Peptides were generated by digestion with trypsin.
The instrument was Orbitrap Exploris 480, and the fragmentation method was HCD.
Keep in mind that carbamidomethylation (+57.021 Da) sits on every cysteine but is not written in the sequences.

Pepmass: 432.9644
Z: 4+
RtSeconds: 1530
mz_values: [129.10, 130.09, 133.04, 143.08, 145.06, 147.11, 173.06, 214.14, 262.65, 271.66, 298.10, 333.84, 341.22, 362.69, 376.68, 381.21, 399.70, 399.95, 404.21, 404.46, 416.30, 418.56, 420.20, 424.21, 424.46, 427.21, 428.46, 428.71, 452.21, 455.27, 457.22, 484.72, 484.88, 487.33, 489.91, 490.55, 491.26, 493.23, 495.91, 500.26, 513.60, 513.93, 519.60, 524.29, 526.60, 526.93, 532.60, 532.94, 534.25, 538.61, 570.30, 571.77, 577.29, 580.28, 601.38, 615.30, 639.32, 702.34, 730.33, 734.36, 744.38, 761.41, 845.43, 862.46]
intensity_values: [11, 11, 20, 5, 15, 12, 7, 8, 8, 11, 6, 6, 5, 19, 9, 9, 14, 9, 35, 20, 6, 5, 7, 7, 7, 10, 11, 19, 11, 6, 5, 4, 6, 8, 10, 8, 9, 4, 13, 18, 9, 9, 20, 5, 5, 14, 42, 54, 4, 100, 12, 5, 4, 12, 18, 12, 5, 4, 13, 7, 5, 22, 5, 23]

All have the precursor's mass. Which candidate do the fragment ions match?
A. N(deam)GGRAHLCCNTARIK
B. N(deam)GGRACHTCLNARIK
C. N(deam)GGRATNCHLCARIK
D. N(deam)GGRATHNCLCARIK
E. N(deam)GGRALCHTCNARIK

The peptide is N(deam)GGRALCHTCNARIK (E). Matched b and y ions: 9 for A, 9 for B, 8 for C, 8 for D and 18 for E.

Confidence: 95%
Peaks accounted for:
ion	m/z
y1-H2O	129.10
y1-NH3	130.09
immonium C(cam)	133.04
a2	145.06
y1	147.11
b2	173.06
int. CH	298.10
y8^3	333.84
y6^2	381.21
y14^4	404.21
y14^4 M+1	404.46
y3	416.30
precursor-H2O^4	428.46
precursor-NH3^4	428.71
int. NARI	455.27
b5	457.22
b9^2	484.72
y4	487.33
b13^3	490.55
y8-H2O^2	491.26
y8^2	500.26
y13^3	519.60
y14^3	538.61
b6	570.30
y9^2	580.28
y5	601.38
a7	702.34
b7	730.33
y6-NH3	744.38
y6	761.41
y7-NH3	845.43
y7	862.46